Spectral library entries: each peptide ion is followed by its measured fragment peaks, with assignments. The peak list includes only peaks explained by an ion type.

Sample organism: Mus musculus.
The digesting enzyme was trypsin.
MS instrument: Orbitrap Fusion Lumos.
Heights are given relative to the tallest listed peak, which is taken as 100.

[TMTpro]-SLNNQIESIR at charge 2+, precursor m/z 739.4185
158.092 16 y1-17
175.119 100 y1
271.176 10 y2-17
288.202 16 y2
305.214 30 intact tag
357.151 17 internal-NNQ
375.234 66 y3
392.246 44 b1
470.234 13 internal-LNNQ
504.276 13 y4
505.330 19 b2
617.360 16 y5
619.372 26 b3
705.422 7 a4
716.391 16 b4-17
730.902 9 precursor-17^2
733.414 21 b4
745.417 17 y6
833.478 10 a5
842.432 10 y7-17
859.459 16 y7
861.472 39 b5
956.476 20 y8-17
973.501 20 y8
974.556 9 b6
1086.585 20 y9
1103.594 8 b7
1172.614 20 b8-18
Chance of being right: 0.99

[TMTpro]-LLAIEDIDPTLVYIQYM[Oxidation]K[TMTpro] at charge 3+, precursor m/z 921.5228
136.075 22 imm(Y)
171.112 13 internal-PT-28
181.096 26 internal-PT-18
199.107 13 internal-PT
201.122 9 internal-DI-28
229.118 7 internal-DI
242.149 9 internal-IQ
245.076 7 internal-ED
294.180 15 internal-PTL-18
296.123 12 internal-DPT-18
305.213 44 intact tag
312.191 8 internal-PTL
314.134 9 internal-DPT
358.160 7 internal-IED
390.302 12 a1
418.297 42 b1
451.318 100 y1
531.381 37 b2
534.355 20 y2-64
598.354 9 y2
602.418 62 b3
697.418 22 y3-64
715.501 54 b4
761.416 18 y3
825.476 13 y4-64
844.544 21 b5
889.473 9 y4
938.557 12 y5-64
959.570 77 b6
1072.653 34 b7
1187.680 89 b8
Chance of being right: 0.99

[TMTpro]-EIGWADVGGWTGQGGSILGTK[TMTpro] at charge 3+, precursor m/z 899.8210
159.091 51 imm(W)
305.213 29 intact tag
434.256 43 b1
451.319 52 y1
547.340 36 b2
552.367 17 y2
591.376 13 y3-18
604.361 35 b3
609.387 88 y3
722.471 52 y4
762.444 15 a4
790.440 29 b4
835.554 11 y5
861.477 39 b5
976.503 100 b6
1075.570 28 b7
1132.594 22 b8
1189.614 41 b9
Chance of being right: 0.99